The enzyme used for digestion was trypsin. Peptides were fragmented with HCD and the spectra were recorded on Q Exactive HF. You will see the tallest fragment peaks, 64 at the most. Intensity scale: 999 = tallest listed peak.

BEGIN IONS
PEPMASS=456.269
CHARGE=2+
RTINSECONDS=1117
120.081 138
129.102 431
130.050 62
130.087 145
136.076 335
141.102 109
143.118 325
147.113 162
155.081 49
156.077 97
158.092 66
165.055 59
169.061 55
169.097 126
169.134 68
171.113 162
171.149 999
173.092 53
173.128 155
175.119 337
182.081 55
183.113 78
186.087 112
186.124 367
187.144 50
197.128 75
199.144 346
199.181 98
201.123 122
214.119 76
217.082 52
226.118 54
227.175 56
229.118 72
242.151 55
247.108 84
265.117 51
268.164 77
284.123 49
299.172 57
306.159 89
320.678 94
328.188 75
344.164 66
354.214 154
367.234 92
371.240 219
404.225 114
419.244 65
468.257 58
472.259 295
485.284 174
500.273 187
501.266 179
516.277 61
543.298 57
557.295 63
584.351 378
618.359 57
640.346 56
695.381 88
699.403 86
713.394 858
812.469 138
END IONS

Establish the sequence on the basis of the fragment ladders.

Precursor at m/z 456.269 and 2+, hence neutral mass 910.523 Da.

Reading from the C-terminal end, the y series starts at water plus a proton (19.018):
y1 175.119: +156.101 = R
y3 371.240: +196.121 = a gap that could be P + V
y4 485.284: +114.044 = N
y5 584.351: +99.067 = V
y6 713.394: +129.043 = E
y7 812.469: +99.075 = V
Step from the final y ion to the whole peptide (MH+): 99.06 = V

b series, reading in from the N-terminus, initial value a proton (1.007):
b2 199.144: +198.137 = maybe V + V
b3 328.188: +129.044 = E

These steps get as far as VVEVN<gap 196.121>R, leaving the gaps open.

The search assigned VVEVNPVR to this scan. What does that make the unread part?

PV weighs 196.121, for the gap of 196.121.
The whole peptide comes to 910.524 Da, against 910.523 measured.

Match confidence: secure, 99%
Ions assigned: y1-NH3 = 158.092, int(PV-CO) = 169.134, a2 = 171.149, y1 = 175.119, int(VN-CO) = 186.124, int(PV) = 197.128, b2 = 199.144, int(VE-CO) = 201.123, int(VN) = 214.119, int(VE) = 229.118, b3 = 328.188, y3-NH3 = 354.214, y3 = 371.240, y4-NH3 = 468.257, y4 = 485.284, y5 = 584.351, y6-H2O = 695.381, y6 = 713.394, y7 = 812.469